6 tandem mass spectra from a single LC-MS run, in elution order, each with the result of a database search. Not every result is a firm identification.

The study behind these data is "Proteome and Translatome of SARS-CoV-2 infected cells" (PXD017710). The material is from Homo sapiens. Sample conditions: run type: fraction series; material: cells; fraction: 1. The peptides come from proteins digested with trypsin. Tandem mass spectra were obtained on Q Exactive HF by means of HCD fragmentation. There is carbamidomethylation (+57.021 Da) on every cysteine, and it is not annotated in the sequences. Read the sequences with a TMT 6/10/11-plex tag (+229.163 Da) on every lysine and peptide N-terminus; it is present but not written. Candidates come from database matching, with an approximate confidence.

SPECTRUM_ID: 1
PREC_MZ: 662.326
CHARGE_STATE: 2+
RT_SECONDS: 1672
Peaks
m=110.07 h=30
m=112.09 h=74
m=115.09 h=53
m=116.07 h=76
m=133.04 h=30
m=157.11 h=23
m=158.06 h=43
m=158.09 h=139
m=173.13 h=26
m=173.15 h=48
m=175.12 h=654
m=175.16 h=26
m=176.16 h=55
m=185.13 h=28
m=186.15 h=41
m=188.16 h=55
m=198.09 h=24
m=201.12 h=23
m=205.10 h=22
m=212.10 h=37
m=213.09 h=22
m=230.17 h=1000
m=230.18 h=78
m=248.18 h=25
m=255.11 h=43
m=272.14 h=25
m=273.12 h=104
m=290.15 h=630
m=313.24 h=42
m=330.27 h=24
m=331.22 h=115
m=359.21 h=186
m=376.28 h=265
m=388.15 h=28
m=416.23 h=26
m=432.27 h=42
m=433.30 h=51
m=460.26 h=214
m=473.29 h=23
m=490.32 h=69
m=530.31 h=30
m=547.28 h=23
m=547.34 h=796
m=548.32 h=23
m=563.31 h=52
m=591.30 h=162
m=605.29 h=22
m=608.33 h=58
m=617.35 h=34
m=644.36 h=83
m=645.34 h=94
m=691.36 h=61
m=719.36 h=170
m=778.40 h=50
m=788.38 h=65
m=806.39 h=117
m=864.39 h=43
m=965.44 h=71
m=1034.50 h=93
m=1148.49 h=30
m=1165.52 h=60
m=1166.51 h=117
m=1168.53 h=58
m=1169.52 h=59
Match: ETMQSLN(deam)DR
Probability correct: 0.99
Intensity explained: 61% | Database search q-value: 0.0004 | Stretches of unproven order: L6-N7
Matched peaks: 112.09: immonium R-NH3 | 157.11: y1-H2O | 158.09: y1-NH3 | 173.13: SL-CO internal | 175.12: y1 | 201.12: SL internal | 230.17: cleaved tag | 272.14: y2-H2O | 273.12: y2-NH3 | 290.15: y2 | 331.22: a1 | 359.21: b1 | 388.15: y3-NH3 | 432.27: a2 | 460.26: b2 | 563.31: a3 | 591.30: b3 | 605.29: y5 | 691.36: a4 | 719.36: b4 | 778.40: a5 | 788.38: b5-H2O | 806.39: b5 | 864.39: y7 | 965.44: y8 | 1034.50: b7

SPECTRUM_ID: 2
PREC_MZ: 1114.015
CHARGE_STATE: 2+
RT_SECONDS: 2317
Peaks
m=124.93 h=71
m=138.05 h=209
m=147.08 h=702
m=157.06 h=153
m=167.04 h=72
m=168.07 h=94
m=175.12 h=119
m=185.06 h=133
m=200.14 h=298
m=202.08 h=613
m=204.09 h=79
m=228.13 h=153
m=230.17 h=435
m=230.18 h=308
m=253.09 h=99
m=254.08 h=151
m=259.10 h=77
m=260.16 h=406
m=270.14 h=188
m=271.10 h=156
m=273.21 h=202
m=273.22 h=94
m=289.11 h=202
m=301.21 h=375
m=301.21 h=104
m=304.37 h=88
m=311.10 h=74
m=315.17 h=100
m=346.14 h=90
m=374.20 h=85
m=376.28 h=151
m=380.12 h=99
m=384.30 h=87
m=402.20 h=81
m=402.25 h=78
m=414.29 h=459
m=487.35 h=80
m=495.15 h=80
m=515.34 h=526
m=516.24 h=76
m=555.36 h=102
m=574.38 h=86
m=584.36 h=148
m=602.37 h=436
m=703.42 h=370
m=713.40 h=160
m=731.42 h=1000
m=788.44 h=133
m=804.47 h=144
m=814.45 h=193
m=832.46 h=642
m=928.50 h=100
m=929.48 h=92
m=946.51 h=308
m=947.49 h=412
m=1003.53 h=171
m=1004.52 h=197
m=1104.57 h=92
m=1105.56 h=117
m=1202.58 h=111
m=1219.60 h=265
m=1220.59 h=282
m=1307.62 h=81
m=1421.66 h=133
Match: ALTSETN(deam)GTDSNGSNSSNIQ
Probability correct: 0.60
Other possibilities: ALTSETNGTDSN(deam)GSNSSNIQ, probability 0.15; anything else, probability 0.25
Matched peaks (first sequence): 147.08: y1 | 200.14: NI-CO internal | 202.08: SN internal | 228.13: NI internal | 230.17: cleaved tag | 259.10: SNG internal | 260.16: y2 | 271.10: SNS-H2O internal | 273.21: a1 | 289.11: SNS internal | 301.21: b1 | 315.17: SNI internal | 346.14: SNGS internal | 374.20: y3 | 402.20: SSNI internal | 414.29: b2 | 487.35: a3 | 515.34: b3 | 574.38: a4 | 584.36: b4-H2O | 602.37: b4 | 703.42: a5 | 713.40: b5-H2O | 731.42: b5 | 804.47: a6 | 814.45: b6-H2O | 832.46: b6 | 929.48: b7-H2O | 947.49: b7 | 1004.52: b8 | 1105.56: b9 | 1202.58: b10-H2O | 1220.59: b10 | 1307.62: b11 | 1421.66: b12

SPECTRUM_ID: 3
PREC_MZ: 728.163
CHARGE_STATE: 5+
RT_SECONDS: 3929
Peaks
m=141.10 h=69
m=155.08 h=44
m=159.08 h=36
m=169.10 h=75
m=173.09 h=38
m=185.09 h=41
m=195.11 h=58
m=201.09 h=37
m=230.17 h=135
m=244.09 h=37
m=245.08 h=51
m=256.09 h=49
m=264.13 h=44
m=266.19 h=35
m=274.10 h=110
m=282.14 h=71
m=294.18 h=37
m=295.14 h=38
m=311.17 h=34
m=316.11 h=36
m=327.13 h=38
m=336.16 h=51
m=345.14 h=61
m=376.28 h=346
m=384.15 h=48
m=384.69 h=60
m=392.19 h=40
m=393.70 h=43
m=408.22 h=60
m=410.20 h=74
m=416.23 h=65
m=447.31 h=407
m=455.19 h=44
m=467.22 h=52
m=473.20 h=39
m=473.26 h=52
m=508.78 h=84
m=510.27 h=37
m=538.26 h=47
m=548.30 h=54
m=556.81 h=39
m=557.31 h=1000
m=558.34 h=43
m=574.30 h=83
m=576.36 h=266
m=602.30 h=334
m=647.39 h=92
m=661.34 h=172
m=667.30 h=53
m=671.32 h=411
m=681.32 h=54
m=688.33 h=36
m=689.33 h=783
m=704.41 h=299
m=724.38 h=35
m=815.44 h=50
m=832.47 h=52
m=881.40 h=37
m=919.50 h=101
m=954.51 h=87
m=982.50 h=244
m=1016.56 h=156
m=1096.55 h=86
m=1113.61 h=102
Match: GEGESPPVNGTDEAAGATGDAIEPAPPSQGAEAK via the M+1 peak
Probability correct: 0.90
Intensity explained: 90% | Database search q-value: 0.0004 | Stretches of unproven order: G1-E2, P6-V8, G10-A25
Matched peaks: 141.10: PA-CO internal | 155.08: AT-H2O internal | 159.08: GT internal | 169.10: PA internal | 173.09: AT internal | 185.09: SP internal | 195.11: PP internal | 201.09: EA internal | 230.17: cleaved tag | 244.09: GDA internal | 245.08: DE internal | 256.09: GES-H2O internal | 264.13: SPP-H2O internal | 274.10: GES internal | 282.14: SPP internal | 294.18: PPV internal | 311.17: PVN internal | 316.11: EGE internal | 345.14: ATGD internal | 376.28: y1 | 408.22: y6-NH3^2+ | 410.20: PPSQ internal | 416.23: b2 | 447.31: y2 | 467.22: PPSQG internal | 473.26: b3 | 508.78: y8^2+ | 538.26: PPSQGA internal | 548.30: y9-H2O^2+ | 557.31: y9^2+ | 558.34: y3-H2O | 574.30: a4 | 576.36: y3 | 602.30: b4 | 647.39: y4 | 661.34: a5 | 671.32: b5-H2O | 689.33: b5 | 704.41: y5 | 815.44: y6-NH3 | 832.47: y6 | 919.50: y7 | 954.51: a8 | 982.50: b8 | 1016.56: y8 | 1096.55: b9 | 1113.61: y9

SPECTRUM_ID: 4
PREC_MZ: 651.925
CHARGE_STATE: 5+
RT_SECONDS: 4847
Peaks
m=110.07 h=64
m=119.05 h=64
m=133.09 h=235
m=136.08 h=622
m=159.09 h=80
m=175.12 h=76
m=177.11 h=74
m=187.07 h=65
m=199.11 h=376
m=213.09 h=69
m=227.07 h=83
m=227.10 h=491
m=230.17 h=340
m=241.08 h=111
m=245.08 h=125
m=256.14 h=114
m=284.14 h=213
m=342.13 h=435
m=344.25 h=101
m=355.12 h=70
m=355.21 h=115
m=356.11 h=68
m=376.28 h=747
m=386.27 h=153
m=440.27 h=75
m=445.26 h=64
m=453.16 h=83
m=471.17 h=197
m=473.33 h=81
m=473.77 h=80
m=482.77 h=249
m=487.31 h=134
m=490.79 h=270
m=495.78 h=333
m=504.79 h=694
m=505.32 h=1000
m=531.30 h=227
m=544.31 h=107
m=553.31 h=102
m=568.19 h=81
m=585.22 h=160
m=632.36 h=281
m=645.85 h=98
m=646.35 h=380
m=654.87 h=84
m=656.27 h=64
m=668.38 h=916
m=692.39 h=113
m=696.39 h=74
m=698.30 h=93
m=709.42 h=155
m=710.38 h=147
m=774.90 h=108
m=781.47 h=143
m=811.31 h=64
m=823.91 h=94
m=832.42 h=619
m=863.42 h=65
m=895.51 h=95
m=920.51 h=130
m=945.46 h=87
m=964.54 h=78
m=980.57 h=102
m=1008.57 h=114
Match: RPPEPTTPWQEDPEPEDENLYEK via the M+1 peak
Probability correct: 0.99
Intensity explained: 77% | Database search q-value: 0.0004 | Stretches of unproven order: P2-E4, P5-T7, P13-E14, P15-E18
Matched peaks: 136.08: immonium Y | 159.09: immonium W | 199.11: PT internal | 213.09: DP internal | 227.07: ED-H2O internal | 227.10: PE internal | 230.17: cleaved tag | 245.08: ED internal | 256.14: PW-CO internal | 284.14: PW internal | 342.13: EDP internal | 355.21: b4^2+ | 376.28: y1 | 386.27: b1 | 445.26: b6-H2O^2+ | 471.17: EDPE internal | 487.31: y2-H2O | 495.78: b7-H2O^2+ | 504.79: b7^2+ | 505.32: y2 | 544.31: b8-H2O^2+ | 553.31: b8^2+ | 585.22: PEDEN internal | 646.35: b9^2+ | 656.27: PWQED internal | 668.38: y3 | 692.39: b4-NH3 | 698.30: PEDENL internal | 709.42: b4 | 710.38: b10^2+ | 774.90: b11^2+ | 781.47: y4 | 823.91: b12-NH3^2+ | 832.42: b12^2+ | 895.51: y5 | 945.46: b14^2+ | 980.57: a7 | 1008.57: b7

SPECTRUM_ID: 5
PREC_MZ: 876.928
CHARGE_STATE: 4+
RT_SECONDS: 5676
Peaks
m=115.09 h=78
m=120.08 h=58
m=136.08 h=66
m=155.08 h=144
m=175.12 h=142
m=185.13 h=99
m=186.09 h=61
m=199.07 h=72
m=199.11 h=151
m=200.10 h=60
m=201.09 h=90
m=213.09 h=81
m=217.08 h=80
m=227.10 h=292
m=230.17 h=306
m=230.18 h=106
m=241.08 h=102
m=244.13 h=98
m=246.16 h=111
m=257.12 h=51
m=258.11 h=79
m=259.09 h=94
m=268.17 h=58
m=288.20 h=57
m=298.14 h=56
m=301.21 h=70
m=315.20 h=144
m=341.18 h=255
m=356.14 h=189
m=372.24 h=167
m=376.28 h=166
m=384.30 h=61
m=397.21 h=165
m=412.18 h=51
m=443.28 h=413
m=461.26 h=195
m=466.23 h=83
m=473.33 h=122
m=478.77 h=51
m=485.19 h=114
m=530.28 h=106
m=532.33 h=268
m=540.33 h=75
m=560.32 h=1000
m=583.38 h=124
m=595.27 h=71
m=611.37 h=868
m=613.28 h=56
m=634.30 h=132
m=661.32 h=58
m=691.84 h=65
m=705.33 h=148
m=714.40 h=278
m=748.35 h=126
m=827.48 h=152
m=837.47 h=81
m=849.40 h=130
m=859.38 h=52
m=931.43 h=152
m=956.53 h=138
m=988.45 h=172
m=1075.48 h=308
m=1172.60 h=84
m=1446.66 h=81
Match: SSGVPGLESEVAGAQETEVGGSGISGPEAGMAEAR via the M+2 peak
Probability correct: 0.90
Intensity explained: 48% | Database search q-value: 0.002 | Stretches of unproven order: S1-G3, P5-G6, S9-E10, V11-V19, G20-I24, P27-E28, G30-E33
Matched peaks: 175.12: y1 | 200.10: AGA internal | 230.17: cleaved tag | 244.13: SGV internal | 246.16: y2 | 257.12: GAQ internal | 258.11: EAG internal | 268.17: PGL internal | 298.14: PEA internal | 341.18: SGVP internal | 397.21: PGLE internal | 461.26: b3 | 532.33: a4 | 560.32: b4 | 613.28: PGLESE internal | 634.30: y6 | 705.33: y7 | 714.40: b6 | 827.48: b7 | 931.43: y9 | 956.53: b8 | 988.45: y10 | 1075.48: y11 | 1172.60: b10 | 1446.66: y16

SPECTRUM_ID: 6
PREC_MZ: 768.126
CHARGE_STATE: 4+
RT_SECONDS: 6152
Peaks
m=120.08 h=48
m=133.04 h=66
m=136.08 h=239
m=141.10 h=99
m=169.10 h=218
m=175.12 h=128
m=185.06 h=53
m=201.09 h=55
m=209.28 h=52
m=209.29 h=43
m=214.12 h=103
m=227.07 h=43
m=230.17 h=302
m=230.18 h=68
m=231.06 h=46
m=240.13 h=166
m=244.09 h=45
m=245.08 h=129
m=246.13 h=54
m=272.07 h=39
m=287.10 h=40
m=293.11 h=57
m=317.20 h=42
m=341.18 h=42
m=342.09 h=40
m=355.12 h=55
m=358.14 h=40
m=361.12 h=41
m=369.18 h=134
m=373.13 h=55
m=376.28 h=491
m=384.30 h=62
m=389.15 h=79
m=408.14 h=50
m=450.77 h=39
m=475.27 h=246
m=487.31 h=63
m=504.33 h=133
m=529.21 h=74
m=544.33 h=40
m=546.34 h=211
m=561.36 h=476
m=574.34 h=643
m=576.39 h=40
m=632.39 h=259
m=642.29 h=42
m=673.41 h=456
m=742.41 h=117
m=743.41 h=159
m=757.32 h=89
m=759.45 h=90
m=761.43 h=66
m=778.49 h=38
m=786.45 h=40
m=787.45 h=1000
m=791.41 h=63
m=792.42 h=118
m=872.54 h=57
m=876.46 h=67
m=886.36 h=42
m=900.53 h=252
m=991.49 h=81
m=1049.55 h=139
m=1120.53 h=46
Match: STGVVNIPAAECLDEYEDDEAGQK via the M+1 peak
Probability correct: 0.99
Intensity explained: 80% | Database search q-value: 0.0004 | Stretches of unproven order: T2-G3, P8-Y16
Matched peaks: 133.04: immonium C(cam) | 136.08: immonium Y | 141.10: PA-CO internal | 169.10: PA internal | 201.09: AE internal | 214.12: VN internal | 227.07: DE-H2O internal | 230.17: cleaved tag | 231.06: DD internal | 240.13: PAA internal | 245.08: DE internal | 293.11: EY internal | 317.20: b1 | 361.12: AEC internal | 369.18: PAAE internal | 373.13: DEAG internal | 376.28: y1 | 389.15: CLD internal | 408.14: DEY internal | 475.27: b3 | 487.31: y2-NH3 | 504.33: y2 | 529.21: PAAEC internal | 544.33: y3-NH3 | 546.34: a4 | 561.36: y3 | 574.34: b4 | 632.39: y4 | 642.29: PAAECL internal | 673.41: b5 | 759.45: a6 | 761.43: y5 | 787.45: b6 | 872.54: a7 | 876.46: y6 | 900.53: b7 | 991.49: y7 | 1120.53: y8